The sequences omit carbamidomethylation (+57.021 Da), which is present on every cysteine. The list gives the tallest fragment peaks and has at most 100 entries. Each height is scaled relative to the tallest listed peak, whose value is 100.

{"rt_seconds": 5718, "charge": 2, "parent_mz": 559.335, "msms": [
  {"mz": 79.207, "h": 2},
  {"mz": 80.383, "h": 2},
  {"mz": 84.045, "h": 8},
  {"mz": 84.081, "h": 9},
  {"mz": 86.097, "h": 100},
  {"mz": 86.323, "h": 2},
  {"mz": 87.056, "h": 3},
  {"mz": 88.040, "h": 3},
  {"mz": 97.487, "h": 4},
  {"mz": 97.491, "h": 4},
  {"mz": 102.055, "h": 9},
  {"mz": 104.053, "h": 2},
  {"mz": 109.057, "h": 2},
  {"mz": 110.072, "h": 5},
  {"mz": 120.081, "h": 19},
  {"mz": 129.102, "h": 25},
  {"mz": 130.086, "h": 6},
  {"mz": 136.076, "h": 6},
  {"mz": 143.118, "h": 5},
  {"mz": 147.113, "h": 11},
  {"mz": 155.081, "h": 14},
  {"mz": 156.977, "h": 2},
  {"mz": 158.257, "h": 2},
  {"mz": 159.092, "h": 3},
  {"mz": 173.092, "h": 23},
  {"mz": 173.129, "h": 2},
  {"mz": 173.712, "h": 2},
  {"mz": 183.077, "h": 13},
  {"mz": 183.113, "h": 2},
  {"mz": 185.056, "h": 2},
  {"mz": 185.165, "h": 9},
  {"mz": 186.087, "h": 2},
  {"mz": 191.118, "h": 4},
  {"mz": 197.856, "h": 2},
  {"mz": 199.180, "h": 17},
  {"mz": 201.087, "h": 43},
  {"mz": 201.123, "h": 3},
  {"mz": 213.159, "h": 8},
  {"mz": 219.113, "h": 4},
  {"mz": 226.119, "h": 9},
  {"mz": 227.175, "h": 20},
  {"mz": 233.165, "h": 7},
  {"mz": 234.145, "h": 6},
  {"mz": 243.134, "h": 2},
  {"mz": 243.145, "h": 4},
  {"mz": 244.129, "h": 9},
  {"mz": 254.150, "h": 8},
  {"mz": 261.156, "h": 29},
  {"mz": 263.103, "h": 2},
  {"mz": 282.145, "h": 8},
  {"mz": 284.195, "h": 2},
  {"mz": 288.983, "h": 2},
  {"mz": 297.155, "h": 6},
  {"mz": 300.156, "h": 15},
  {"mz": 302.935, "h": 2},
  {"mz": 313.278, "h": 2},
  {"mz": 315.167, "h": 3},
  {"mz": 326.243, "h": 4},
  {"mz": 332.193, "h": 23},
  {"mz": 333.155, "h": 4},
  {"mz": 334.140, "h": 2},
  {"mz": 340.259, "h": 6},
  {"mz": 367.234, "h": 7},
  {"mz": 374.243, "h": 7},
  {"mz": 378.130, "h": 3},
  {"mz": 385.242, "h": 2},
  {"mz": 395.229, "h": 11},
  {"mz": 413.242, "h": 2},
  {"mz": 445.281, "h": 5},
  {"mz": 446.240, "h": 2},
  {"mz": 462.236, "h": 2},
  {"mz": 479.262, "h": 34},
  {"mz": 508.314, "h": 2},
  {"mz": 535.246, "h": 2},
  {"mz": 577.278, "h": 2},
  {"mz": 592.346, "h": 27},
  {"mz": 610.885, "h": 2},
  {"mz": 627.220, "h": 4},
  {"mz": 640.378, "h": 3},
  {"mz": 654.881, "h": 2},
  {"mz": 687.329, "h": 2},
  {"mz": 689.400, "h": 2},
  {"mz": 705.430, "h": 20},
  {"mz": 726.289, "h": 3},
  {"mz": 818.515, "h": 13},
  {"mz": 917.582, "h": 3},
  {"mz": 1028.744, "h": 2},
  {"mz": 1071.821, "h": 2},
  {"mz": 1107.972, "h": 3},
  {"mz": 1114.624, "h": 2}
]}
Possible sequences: not identified
Neutral mass: 1116.655 Da

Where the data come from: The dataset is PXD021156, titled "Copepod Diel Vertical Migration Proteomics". The digesting enzyme was trypsin. The instrument in this experiment was Q Exactive; ions were fragmented by HCD.